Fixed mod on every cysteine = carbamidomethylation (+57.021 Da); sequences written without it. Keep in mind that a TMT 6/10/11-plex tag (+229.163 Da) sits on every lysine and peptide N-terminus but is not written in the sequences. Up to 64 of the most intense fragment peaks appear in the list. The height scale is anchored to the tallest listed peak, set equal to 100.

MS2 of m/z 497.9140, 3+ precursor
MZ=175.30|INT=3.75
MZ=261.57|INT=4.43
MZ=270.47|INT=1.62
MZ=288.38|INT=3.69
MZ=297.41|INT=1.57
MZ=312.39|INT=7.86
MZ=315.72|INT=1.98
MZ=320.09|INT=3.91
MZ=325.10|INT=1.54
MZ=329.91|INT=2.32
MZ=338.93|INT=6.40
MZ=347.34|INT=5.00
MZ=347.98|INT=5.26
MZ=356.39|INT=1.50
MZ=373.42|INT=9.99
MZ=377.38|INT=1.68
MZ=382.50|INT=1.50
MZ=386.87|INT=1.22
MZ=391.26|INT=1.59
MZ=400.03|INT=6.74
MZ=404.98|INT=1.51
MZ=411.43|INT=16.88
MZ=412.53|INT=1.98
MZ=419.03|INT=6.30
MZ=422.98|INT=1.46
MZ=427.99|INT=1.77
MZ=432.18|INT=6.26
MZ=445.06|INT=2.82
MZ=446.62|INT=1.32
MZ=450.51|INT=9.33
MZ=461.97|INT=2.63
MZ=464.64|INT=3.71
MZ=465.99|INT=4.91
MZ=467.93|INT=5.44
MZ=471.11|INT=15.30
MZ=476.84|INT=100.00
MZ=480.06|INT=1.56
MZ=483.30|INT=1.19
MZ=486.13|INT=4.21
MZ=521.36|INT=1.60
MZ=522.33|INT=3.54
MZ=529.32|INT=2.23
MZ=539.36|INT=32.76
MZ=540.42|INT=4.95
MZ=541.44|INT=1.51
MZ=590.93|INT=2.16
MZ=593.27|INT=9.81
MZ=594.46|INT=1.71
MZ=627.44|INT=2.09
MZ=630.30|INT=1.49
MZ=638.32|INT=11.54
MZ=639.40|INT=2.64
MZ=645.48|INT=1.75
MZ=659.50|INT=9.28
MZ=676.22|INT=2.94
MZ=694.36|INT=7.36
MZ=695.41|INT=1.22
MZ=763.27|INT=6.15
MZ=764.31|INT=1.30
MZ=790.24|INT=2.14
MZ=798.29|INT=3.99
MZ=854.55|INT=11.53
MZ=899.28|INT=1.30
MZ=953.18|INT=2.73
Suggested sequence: M(ox)SETCVQVHR
Assignment confidence: 99%
Other possibilities: n/a
Elemental formula: C57[13C]4H103N18[15N]O20S2; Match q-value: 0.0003; Source protein: Pancreatic secretory granule membrane major glycoprotein GP2 (GP2, P55259); Residues: 103-112; Species: Homo sapiens; Neutral mass: 1490.720 Da
Matched peaks:
- y1, 175.30
- y2, 312.39
- y3, 411.43
- y4, 539.36
- y5, 638.32
- y6^2, 400.03
- y7^2, 450.51
- b3, 593.27
- b4, 694.36
- b5, 854.55
- b6^2, 476.84
- b8^2, 590.93
- b9^2, 659.50
- y4-NH3, 522.33
- y3 iso1, 412.53
- y4 iso1, 540.42
- b3 iso1, 594.46
- y5 iso1, 639.40
- b4 iso1, 695.41

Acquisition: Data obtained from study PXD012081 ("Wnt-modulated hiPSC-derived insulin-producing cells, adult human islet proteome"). The analysed material came from Homo sapiens. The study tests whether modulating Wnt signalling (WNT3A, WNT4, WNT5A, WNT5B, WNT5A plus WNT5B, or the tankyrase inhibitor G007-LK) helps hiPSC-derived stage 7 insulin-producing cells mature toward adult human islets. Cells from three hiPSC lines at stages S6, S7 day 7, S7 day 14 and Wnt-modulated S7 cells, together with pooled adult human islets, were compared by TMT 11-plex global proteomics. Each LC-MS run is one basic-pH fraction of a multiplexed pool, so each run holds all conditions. Peptides were generated by digestion with trypsin. Fragmentation by CID; spectra measured on Orbitrap Fusion. MS2 resolution: low (0.5 m/z tolerance).